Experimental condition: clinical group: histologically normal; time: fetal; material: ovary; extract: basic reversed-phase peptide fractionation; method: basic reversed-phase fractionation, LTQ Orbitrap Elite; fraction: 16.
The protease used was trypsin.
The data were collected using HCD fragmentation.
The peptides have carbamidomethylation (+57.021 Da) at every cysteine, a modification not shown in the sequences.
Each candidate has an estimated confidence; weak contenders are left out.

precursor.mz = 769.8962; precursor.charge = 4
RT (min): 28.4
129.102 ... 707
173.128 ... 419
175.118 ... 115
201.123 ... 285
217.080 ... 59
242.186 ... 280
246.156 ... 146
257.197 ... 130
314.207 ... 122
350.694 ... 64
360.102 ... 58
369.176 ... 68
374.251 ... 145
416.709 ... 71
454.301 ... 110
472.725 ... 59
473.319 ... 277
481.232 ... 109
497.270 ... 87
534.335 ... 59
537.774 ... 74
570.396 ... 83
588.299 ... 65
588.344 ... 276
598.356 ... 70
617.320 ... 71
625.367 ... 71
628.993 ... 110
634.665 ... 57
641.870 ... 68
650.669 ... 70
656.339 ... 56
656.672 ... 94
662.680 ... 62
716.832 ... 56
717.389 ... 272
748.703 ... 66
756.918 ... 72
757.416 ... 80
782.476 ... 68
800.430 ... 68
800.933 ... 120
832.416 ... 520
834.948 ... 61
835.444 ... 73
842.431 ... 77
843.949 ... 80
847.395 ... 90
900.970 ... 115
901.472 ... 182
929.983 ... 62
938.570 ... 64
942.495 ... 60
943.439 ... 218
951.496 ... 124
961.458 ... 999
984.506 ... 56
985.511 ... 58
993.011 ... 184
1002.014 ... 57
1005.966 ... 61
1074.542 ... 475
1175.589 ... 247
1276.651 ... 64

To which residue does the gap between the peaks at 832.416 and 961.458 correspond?
The distance between the peaks is 129.042, which fits the residue mass of glutamate (E), 129.043.

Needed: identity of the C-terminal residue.
Arginine, i.e. R.

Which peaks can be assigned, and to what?
175.118  y1 +R
246.156  y2 +A
374.251  y3 +K
473.319  y4 +V
588.344  y5 +D
717.389  y6 +E
832.416  y7 +D
416.709  y7^2
961.458  y8 +E
481.232  y8^2
1074.542  y9 +I
537.774  y9^2
1175.589  y10 +T
588.299  y10^2
847.395  y15^2
1005.966  y18^2 +EST
201.123  b2 +SL
314.207  b3 +L
570.396  b5 +KK
782.476  b7 +PD
938.570  b9 +GV
598.356  b11^2 +KE
641.870  b12^2 +S
756.918  b14^2 +TE
800.430  b15^2 +S
843.949  b16^2 +S
900.970  b17^2 +N
951.496  b18^2 +T
634.665  b18^3
1002.014  b19^2 +T
943.439  y8-18
834.948  b16-18^2
942.495  b18-18^2
993.011  b19-18^2
173.128  a2
217.080  int ES
242.186  int LK
257.197  int KK
360.102  int DED
369.176  int PDGV
497.270  int PDGVK
757.416  b14^2 13C
800.933  b15^2 13C
835.444  b16-18^2 13C
901.472  b17^2 13C

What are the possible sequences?
* SLLKKPDGVKESTESSNTTIEDEDVKAR (prob. 99%)

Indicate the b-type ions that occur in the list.
b2, b3, b5, b7, b9, b11, b12, b14, b15, b16, b17, b18 and b19.

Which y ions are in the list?
y1, y2, y3, y4, y5, y6, y7, y8, y9, y10, y15 and y18.

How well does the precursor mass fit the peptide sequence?
Referenced to the computed m/z of 769.8966, the error is -0.5 ppm.